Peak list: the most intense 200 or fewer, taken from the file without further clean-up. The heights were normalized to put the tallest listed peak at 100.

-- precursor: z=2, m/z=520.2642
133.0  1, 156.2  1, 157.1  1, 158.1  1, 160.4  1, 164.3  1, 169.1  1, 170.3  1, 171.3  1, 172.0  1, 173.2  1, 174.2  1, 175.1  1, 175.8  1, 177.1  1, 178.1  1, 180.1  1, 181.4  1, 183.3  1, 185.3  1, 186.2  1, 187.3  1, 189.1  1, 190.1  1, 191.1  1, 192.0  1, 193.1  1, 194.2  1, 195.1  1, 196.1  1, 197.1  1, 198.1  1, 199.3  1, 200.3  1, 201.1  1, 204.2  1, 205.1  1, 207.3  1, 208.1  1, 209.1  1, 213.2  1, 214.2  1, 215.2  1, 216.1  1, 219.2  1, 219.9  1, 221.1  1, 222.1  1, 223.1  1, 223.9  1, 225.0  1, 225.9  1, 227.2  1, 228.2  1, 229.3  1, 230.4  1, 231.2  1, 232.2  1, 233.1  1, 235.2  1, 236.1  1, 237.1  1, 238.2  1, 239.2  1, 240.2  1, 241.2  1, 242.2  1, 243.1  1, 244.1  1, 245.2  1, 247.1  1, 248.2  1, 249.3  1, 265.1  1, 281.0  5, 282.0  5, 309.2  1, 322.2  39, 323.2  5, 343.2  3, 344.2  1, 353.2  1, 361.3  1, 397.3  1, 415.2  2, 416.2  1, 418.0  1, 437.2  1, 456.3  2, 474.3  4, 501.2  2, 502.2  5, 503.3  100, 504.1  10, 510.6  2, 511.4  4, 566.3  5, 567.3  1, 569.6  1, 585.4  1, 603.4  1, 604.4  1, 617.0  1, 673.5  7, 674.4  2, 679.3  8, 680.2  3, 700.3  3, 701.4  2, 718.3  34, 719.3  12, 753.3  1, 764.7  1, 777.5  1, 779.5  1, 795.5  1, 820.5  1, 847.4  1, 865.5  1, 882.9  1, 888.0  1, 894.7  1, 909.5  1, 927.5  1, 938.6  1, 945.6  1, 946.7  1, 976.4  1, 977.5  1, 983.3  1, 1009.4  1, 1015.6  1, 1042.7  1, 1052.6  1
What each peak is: 322.2 (y2 +FR) | 566.3 (y4 +ED) | 679.3 (y5 +I) | 474.3 (b4) | 718.3 (b6 +ED) | 343.2 (b3-H2O) | 456.3 (b4-H2O) | 700.3 (b6-H2O) | 511.4 (parent-H2O++) | 567.3 (y4 M+1) | 680.2 (y5 M+1) | 701.4 (b6-H2O M+1) | 719.3 (b6 M+1)
Possible peptides:
#1 [Formyl]-FGKIEDFR, 65%
#2 FGK[Formyl]IEDFR, 20%

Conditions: Derived from Arabidopsis thaliana. Proteins were digested with trypsin. MS used: LTQ Orbitrap Velos. The fragment scans are low resolution (about ±0.5 m/z).